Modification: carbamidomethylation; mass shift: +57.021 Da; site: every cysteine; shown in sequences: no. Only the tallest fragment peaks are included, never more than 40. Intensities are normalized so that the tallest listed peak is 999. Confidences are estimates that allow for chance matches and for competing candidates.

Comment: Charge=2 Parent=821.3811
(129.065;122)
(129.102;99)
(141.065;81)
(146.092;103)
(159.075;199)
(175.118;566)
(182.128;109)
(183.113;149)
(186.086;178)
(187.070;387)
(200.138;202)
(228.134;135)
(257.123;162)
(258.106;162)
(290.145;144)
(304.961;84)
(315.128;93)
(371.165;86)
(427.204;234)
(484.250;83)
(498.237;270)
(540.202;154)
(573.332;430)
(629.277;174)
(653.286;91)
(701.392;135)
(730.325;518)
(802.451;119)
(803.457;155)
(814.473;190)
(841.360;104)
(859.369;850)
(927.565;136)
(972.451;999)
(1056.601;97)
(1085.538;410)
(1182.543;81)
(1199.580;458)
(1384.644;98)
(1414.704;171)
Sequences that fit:
#1 GEAGQNLLETMAHDR (0.99)
Modifications: none | Elemental formula: C66H108N22O25S | Matched intensity: 76% | Bonds covered: 13 of 14 | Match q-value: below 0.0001 | Source protein: E3 SUMO-protein ligase RanBP2 (Ranbp2, Q9ERU9) | Location: 336-350 | Observed mass: 1640.748 Da
Annotated peaks: 175.118 y1 | 290.145 y2 | 427.204 y3 | 498.237 y4 | 629.277 y5 | 730.325 y6 | 859.369 y7 | 972.451 y8 | 1085.538 y9 | 1199.580 y10 | 1384.644 y12 | 187.070 b2 | 258.106 b3 | 315.128 b4 | 841.360 y7-H2O | 1182.543 y10-NH3 | 540.202 b6-NH3 | 653.286 b7-NH3 | 159.075 a2 | 129.065 int. AG | 186.086 int. GQ | 200.138 int. NL-CO | 228.134 int. NL | 257.123 int. AGQ | 371.165 int. AGQN

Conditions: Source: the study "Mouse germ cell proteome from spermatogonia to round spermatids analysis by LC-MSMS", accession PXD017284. Sample origin: Mus musculus. Sample conditions: material: male germ cells; fraction: fraction 1. Digest: trypsin. Peptides were fragmented with HCD and the spectra were recorded on Q Exactive HF.